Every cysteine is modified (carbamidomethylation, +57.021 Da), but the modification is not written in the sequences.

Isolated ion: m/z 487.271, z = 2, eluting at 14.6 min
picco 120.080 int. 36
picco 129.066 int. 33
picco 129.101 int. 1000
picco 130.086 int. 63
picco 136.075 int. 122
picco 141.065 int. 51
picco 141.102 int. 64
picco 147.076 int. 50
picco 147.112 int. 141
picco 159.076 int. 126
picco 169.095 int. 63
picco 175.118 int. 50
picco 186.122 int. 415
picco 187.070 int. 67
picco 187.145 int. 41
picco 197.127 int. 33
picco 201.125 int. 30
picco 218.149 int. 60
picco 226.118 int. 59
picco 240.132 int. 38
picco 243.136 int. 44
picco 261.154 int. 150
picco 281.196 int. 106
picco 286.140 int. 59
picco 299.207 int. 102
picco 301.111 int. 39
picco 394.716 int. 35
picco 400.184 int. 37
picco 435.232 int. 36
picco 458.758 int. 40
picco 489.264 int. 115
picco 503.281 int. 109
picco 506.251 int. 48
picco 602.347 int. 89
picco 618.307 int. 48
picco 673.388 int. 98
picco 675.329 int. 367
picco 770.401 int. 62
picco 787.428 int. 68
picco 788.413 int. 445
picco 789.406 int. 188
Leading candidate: GKLGDLENK
Confidence: almost certain, 99%
Calculated mass: 972.5240 Da
Share of listed intensity explained: 67%
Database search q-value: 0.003
Peak identities:
129.101: y1-H2O
788.413: y7
186.122: b2
675.329: y6
261.154: y2
147.112: y1
503.281: y4
281.196: b3-H2O
299.207: b3
130.086: y1-NH3
169.095: b2-NH3
770.401: y7-H2O
286.140: internal LGD
618.307: y5
243.136: y4-H2O 2+
458.758: y8 2+

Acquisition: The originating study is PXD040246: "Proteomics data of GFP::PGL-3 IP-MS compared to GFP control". Material from Caenorhabditis elegans was analysed. The sample: material: embryos; treatment: heat stress (26 °C); extract: GFP-Trap immunoprecipitation. The proteins were cleaved with trypsin. MS2 spectra: HCD, acquired on Orbitrap Exploris 480.